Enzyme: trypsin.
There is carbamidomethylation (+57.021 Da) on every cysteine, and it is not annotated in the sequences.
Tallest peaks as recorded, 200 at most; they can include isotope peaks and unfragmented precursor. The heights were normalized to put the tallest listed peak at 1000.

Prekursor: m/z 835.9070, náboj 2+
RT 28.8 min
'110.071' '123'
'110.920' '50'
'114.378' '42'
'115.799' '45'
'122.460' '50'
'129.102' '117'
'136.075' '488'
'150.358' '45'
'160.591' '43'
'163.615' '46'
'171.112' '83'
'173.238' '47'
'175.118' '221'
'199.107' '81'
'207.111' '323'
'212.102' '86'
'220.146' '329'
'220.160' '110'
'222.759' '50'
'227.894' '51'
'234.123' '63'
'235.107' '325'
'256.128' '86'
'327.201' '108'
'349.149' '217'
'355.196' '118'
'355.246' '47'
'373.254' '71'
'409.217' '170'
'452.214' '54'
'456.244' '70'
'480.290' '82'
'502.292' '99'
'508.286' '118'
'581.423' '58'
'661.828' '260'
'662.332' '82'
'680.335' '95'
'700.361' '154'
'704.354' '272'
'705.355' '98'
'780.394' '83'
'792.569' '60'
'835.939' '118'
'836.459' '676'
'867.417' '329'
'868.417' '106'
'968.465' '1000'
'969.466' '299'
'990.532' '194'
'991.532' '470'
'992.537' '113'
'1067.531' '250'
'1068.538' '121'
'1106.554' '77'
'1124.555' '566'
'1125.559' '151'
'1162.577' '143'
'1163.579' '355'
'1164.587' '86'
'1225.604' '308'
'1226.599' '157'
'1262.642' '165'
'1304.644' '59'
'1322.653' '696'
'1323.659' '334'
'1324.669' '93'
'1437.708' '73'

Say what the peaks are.
y1 +R: 175.118
y3 +VV: 373.254
y4 +E: 502.292
y6 +SD: 704.354
y7 +Y: 867.417
y8 +T: 968.465
y9 +V: 1067.531
y10 +G: 1124.555
y11 +T: 1225.604
y12 +P: 1322.653
y12 2+: 661.828
b2 +YA: 235.107
b3 +N: 349.149
y3-H2O: 355.246
y12-H2O: 1304.644
a2: 207.111
internal PT-CO: 171.112
internal PT: 199.107
internal NP: 212.102
internal PTG: 256.128
internal PTGV: 355.196
internal PTGVT: 456.244
imm Y: 136.075
y12 2+ isotope: 662.332
y6 isotope: 705.355
y7 isotope: 868.417
y8 isotope: 969.466
y9 isotope: 1068.538
y10 isotope: 1125.559
y11 isotope: 1226.599
y12 isotope: 1323.659
y12 2nd isotope: 1324.669

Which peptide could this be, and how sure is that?
YANPTGVTYSDEVVR
Estimated probability: 99%